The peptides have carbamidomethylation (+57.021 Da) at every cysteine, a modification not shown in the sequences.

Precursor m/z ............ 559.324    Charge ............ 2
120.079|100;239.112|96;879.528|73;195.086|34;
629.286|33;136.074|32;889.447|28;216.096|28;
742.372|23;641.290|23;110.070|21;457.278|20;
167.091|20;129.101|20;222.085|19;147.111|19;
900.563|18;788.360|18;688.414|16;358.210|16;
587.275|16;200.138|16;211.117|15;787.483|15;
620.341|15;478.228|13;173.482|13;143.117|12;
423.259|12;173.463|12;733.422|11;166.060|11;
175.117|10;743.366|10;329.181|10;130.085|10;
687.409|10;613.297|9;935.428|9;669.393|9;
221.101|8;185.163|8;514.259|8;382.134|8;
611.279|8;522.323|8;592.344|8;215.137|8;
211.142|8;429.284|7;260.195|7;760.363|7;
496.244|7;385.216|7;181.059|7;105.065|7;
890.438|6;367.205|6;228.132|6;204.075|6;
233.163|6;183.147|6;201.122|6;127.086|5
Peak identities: 147.111 is y1 +K | 260.195 is y2 +L | 423.259 is y3 +Y | 522.323 is y4 +V | 669.393 is y5 +F | 879.528 is y7 +PL | 239.112 is b2 +TH | 129.101 is y1-H2O | 130.085 is y1-NH3 | 221.101 is b2-H2O | 211.117 is a2 | 358.210 is PLF internal | 457.278 is PLFV internal | 620.341 is PLFVY internal | 733.422 is PLFVYL internal | 110.070 is imm. H | 120.079 is imm. F | 136.074 is imm. Y
Plausible peptides: {"THPLFVYLK": "99%"}
Molecular formula: C56H84N12O12
Backbone bonds with an ion: 6 of 8
Precursor neutral mass: 1116.633 Da
Further peaks fit a co-eluting peptide: KGEYYFFIDEHTK, charge 3, m/z 559.60; its peaks: 385.216 is y3 | 478.228 is b4 | 514.259 is y4 | 629.286 is y5 | 641.290 is b5 | 742.372 is y6 | 788.360 is b6 | 935.428 is b7

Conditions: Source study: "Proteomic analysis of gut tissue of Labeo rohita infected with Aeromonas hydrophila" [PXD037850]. The sample derives from Labeo rohita. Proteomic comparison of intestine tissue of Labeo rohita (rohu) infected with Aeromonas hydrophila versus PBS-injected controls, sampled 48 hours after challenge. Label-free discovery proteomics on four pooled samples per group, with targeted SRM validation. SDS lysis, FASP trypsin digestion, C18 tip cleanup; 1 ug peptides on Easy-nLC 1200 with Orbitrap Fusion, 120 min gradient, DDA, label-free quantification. Recorded for this sample: material: intestine tissue; treatment: vehicle (PBS injection); time: 48 hours post infection. Peptides were generated by digestion with trypsin. Which instrument and fragmentation? Orbitrap Fusion and HCD.